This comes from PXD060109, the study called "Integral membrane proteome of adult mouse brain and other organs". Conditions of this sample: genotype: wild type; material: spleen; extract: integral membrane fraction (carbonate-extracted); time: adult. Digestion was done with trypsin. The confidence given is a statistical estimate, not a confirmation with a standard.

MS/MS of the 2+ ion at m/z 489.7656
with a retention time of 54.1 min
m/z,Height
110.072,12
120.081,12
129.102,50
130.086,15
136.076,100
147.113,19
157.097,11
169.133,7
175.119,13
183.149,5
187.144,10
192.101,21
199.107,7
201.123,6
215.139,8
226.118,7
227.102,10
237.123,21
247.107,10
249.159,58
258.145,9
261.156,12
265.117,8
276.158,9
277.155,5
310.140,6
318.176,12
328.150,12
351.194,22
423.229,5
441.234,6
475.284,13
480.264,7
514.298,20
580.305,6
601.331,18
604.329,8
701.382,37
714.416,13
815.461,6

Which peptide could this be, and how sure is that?
* YTLSPVNGK (very strong)

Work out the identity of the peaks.
129.102: y1-H2O; 130.086: y1-NH3; 136.076: imm(Y); 147.113: y1; 237.123: a2; 247.107: b2-H2O; 265.117: b2; 318.176: y3; 514.298: y5; 601.331: y6; 714.416: y7; 815.461: y8